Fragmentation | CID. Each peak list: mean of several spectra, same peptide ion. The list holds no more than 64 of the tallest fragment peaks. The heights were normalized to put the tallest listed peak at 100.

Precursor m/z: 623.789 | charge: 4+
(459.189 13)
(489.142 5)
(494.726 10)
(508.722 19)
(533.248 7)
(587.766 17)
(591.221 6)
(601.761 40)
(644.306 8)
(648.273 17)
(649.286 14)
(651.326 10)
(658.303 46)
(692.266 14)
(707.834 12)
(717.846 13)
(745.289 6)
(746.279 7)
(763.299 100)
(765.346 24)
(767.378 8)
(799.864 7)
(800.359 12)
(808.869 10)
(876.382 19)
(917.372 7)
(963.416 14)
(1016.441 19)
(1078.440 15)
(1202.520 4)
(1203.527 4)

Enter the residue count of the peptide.
It contains 21 residues.

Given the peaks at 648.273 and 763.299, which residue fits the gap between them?
The gap equals 115.026 and corresponds to aspartate (D), which has a residue mass of 115.027.

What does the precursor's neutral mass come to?
2491.127 Da = 4 × (m/z − 1.00728).

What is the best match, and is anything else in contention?
#1 SDNHHTPQVWLVDSIDDEEQK - 99%

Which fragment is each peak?
459.189 b8^2, 489.142 internal DDEE, 508.722 b9^2, 533.248 y4, 591.221 b5, 601.761 b10^2, 648.273 y5, 649.286 y5 13C, 658.303 b11^2, 692.266 b6, 707.834 b12^2, 745.289 y6-18, 746.279 y6-17, 763.299 y6, 765.346 b13^2, 799.864 b14-18^2, 800.359 b14-17^2, 808.869 b14^2, 876.382 y7, 917.372 b8, 963.416 y8, 1016.441 b9, 1078.440 y9, 1202.520 b10, 1203.527 b10 13C

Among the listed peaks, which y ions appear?
y4, y5, y6, y7, y8 and y9.